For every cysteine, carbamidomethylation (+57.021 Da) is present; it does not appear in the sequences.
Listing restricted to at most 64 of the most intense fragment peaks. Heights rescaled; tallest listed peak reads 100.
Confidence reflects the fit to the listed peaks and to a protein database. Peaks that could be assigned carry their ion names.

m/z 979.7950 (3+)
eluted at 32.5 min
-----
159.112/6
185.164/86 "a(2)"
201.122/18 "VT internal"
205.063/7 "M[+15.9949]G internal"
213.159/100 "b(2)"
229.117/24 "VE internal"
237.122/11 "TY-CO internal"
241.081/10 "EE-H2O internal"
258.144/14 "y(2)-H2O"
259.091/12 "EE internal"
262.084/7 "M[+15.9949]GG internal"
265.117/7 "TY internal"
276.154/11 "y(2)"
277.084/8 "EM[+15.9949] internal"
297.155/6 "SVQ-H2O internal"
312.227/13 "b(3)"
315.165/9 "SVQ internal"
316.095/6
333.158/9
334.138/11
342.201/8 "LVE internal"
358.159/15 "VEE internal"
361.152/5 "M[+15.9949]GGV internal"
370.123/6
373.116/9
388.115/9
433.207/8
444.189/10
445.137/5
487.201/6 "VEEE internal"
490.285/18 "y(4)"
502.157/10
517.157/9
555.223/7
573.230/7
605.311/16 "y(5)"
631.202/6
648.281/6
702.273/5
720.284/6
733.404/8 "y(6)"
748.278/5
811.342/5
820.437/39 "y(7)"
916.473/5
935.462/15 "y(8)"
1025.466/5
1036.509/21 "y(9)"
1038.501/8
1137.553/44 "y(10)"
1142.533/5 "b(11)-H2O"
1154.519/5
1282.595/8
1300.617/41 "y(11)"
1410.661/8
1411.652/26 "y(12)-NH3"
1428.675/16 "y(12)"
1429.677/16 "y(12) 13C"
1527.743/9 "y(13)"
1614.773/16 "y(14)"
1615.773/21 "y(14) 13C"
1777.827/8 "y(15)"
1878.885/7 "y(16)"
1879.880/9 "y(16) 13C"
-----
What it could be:
  VLVEEEM[+15.9949]GGVTYSVQYTTDSKDTLEK | 99%
Mods: oxidation on M7
Molecular formula: C126H201N29O49S
Precursor error: -7.4 ppm
Share of listed intensity explained: 79%
Bonds covered: 16 of 25
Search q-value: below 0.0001
Observed mass: 2936.363 Da
Order not fixed by the main ion series: V1-L2, E4-V10, T23-L24, E25-K26

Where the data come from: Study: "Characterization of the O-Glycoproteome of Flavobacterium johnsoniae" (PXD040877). The specimen is from Flavobacterium johnsoniae UW101. Sample details: strain: UW101; material: soluble fraction; extract: SDS-PAGE gel bands, trypsin digest. Enzyme: trypsin. Mass spectrometer used: Orbitrap Fusion Lumos.